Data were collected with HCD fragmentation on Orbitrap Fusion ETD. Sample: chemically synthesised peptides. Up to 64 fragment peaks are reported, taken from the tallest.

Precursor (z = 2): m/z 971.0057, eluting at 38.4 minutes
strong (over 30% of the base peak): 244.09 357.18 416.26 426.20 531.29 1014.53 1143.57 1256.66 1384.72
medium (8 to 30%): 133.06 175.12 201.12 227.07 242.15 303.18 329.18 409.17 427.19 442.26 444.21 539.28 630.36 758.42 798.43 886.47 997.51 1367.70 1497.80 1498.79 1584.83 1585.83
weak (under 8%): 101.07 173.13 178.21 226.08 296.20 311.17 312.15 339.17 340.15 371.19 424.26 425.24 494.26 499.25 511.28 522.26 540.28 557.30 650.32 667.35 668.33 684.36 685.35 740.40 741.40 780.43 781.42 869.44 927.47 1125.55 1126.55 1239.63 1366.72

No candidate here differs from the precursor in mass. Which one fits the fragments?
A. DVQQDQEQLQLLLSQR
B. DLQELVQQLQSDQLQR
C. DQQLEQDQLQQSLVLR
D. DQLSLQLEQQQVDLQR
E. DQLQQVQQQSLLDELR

D
In terms of matched b and y ions, the counts are 2 for A, 6 for B, 2 for C, 20 for D and 5 for E.

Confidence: confident, 99%
Fragment ions:
mz,ion
244.09,b2
1143.57,y9
1256.66,y10
531.29,y4
426.20,b4-18
416.26,y3
1014.53,y8
357.18,b3
1384.72,y11
758.42,y6
886.47,y7
630.36,y5
444.21,b4
539.28,b5-18
175.12,y1
303.18,y2
1367.70,y11-17
1585.83,y13+i
1584.83,y13
1498.79,y12+i
242.15,internal QL
997.51,y8-17
1497.80,y12
227.07,b2-17
427.19,b4-18+i
329.18,a3
798.43,b7
201.12,internal LS
442.26,internal QLSL
1126.55,y9-17
339.17,b3-18
557.30,b5
685.35,b6
869.44,y7-17
226.08,b2-18
667.35,b6-18
1239.63,y10-17
101.07,Imm-Q
540.28,b5-18+i
340.15,b3-17
780.43,b7-18
371.19,internal QLE
1125.55,y9-18
927.47,b8
499.25,y8-17^2
740.40,y6-18
173.13,internal LS-28